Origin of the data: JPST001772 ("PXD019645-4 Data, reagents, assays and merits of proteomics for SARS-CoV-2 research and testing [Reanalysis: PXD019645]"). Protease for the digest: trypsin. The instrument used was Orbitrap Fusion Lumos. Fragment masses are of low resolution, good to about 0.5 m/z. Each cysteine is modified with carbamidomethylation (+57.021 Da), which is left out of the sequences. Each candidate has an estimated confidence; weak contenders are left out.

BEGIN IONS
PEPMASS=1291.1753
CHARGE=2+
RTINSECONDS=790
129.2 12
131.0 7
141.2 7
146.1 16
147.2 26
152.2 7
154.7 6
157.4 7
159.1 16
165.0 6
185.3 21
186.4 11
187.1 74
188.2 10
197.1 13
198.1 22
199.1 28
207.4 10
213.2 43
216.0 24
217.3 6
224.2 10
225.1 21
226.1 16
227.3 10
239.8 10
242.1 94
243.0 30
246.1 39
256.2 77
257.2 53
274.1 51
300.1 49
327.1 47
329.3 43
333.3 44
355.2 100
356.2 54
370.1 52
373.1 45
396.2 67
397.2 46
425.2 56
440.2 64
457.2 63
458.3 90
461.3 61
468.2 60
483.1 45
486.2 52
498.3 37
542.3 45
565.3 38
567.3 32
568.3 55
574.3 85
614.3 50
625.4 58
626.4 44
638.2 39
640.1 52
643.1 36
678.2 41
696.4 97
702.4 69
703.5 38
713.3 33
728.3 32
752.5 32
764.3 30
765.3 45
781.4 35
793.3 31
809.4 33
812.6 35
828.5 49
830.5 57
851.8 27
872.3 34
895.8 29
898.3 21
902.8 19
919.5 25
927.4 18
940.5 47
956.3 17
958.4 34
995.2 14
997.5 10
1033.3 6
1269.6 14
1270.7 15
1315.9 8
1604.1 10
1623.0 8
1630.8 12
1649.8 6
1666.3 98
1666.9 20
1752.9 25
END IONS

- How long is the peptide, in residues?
  Number of residues: 24.

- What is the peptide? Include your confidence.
  GESVLQNTSPEGIPTIQQQLQSVK
Confidence: confident, 99%

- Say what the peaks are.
  355.2 b4-18; 458.3 a5; 574.3 y5; 187.1 b2; 702.4 y6; 461.3 y4; 468.2 b5-18; 830.5 y7; 486.2 b5; 274.1 b3; 614.3 b6; 373.1 b4; 333.3 y3; 246.1 a3; 703.5 y6 isotope; 728.3 b7; 147.2 y1; 1752.9 y16; 898.3 b9-18; 927.4 y17^2; 159.1 a2; 1269.6 y11; 129.2 y1-18

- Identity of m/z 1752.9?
  Ion: y16. m/z: 1752.9. Corresponds to the last 16 residues (SPEGIPTIQQQLQSVK), charge 1+.

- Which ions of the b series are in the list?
  b2, b3, b4, b5, b6 and b7.